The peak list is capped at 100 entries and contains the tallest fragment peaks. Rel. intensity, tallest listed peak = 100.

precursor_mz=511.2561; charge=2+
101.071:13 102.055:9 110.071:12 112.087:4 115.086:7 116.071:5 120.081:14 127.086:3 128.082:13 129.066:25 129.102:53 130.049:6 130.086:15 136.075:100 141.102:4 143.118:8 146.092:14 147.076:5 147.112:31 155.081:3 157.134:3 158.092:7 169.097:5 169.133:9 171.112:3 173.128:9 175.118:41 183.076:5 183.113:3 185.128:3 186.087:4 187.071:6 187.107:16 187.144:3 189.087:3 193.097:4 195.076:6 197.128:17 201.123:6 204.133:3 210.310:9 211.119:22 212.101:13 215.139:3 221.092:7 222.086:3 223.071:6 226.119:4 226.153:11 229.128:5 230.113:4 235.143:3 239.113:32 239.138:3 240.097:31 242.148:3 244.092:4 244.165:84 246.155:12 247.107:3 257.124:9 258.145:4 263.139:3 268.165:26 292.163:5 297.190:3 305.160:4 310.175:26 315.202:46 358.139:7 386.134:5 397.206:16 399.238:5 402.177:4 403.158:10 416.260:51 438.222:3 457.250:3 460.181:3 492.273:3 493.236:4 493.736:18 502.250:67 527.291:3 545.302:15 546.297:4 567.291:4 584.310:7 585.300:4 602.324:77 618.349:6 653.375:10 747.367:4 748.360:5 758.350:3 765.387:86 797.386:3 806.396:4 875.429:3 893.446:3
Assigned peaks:
ion	m/z
immonium Y	136.08
y7	765.39
y6	602.32
parent-H2O^2	502.25
y4	416.26
y1	175.12
b2-H2O	239.11
b2-NH3	240.10
y5	545.30
a1	101.07
y2	246.16
b3-NH3	403.16
immonium E	102.06
b2	257.12
int. GL-CO	143.12
y6-H2O	584.31
y1-NH3	158.09
int. YG	221.09
int. GE	187.07
a2	229.13
y4-NH3	399.24
y7-NH3	748.36
int. GEG	244.09
y6-NH3	585.30
b3-H2O	402.18
int. YG-CO	193.10
immonium R-NH3	112.09
b4-NH3	460.18
int. GL	171.11
y8-H2O	875.43
y8-H2O^2	438.22
y5-H2O	527.29
b7-H2O	758.35
int. LA	185.13
int. LA-CO	157.13
y8	893.45
int. GLA	242.15
ID: QQYGEGLAR
Confidence: secure
Competing matches: nothing close
Modified residues: none
Chemical formula: C43H68N14O15
Bonds covered: 7 of 8
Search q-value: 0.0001
Stretches of unproven order: G6-L7

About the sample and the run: The digest was prepared with trypsin. Instrument = Q Exactive HF.